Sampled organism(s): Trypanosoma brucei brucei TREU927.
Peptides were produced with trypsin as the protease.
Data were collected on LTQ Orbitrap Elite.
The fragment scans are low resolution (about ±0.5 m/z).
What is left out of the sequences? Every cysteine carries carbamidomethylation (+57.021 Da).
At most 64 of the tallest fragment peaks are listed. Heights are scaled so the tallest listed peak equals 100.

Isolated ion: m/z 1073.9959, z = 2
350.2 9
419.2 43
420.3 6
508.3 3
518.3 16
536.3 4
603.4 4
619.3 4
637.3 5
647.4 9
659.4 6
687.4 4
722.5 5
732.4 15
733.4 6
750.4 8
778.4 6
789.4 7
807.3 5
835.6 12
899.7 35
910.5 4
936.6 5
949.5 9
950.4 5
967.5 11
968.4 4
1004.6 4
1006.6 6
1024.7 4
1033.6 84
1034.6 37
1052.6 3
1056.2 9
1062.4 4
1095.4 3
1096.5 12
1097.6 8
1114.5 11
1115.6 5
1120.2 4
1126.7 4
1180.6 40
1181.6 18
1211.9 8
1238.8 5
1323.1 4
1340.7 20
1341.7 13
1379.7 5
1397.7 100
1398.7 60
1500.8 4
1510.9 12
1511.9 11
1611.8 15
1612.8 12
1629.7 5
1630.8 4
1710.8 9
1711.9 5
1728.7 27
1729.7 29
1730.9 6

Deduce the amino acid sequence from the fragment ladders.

The 2+ precursor at m/z 1073.9959 corresponds to a neutral mass of 2145.977 Da.

y series read C-terminus first; origin at water plus a proton (19.018):
y 419.2: +400.2 = residues left unassigned
y 647.4: +228.2 = a gap that may be D + L/I, or E + V, or M + P, or N + N (this step gives no order)
y 778.4: +131.0 = M
y 835.6: +57.2 = G
y 936.6: +101.0 = T
y 1033.6: +97.0 = P
y 1180.6: +147.0 = F
y 1340.7: +160.1 = C(+57.02)
y 1397.7: +57.0 = G
y 1510.9: +113.2 = L/I
Step from the final y ion to the whole peptide (MH+): 636.1 = residues left unassigned

b ladder, read from the N-terminal end, beginning with a proton (1.007):
b2 350.2: +349.2 = a gap that may be W + Y (this step gives no order)
b3 536.3: +186.1 = W
b4 637.3: +101.0 = T
b5 750.4: +113.1 = L/I
b7 967.5: +217.1 = a gap that may be C(+57.02) + G (this step gives no order)
b8 1114.5: +147.0 = F
b 1500.8: +386.3 = residues left unassigned
b 1629.7: +128.9 = E
b 1728.7: +99.0 = V
Between the last b ion and the whole peptide (MH+ - H2O): 400.3 = residues left unassigned

What the steps support is <gap 349.2>WTLGCFPTGMEV<gap 400.2>; they leave the rest open. L stands for leucine or isoleucine, which have the same mass.

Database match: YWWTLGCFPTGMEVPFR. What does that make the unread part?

YW weighs 349.143, for the gap of 349.2.
PFR weighs 400.222, for the gap of 400.2.
Its calculated mass is 2145.980 Da, and the precursor gives 2145.977.

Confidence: 0.99
Assignments: b2 (350.2); y3 (419.2); y3 iso1 (420.3); a3 (508.3); b3-H2O or y4 (518.3); b3 (536.3); b4-H2O (619.3); b4 (637.3); y5 (647.4); a5 (722.5); b5-H2O (732.4); b5 (750.4); y6 (778.4); b6-H2O (789.4); y7 (835.6); y15 2+ (899.7); y8 (936.6); b7-H2O (949.5); b7 (967.5); b7 iso1 (968.4); y9 (1033.6); y9 iso1 (1034.6); b8-H2O (1096.5); b8-H2O iso1 (1097.6); b8 (1114.5); b8 iso1 (1115.6); y10 (1180.6); y10 iso1 (1181.6); y11 (1340.7); y11 iso1 (1341.7); y12-H2O (1379.7); y12 (1397.7); y12 iso1 (1398.7); b12 (1500.8); y13 (1510.9); y13 iso1 (1511.9); y14 or b13-H2O (1611.8); b13 (1629.7); b13 iso1 (1630.8); b14-H2O (1710.8); b14-H2O iso1 (1711.9); b14 (1728.7); b14 iso1 (1729.7)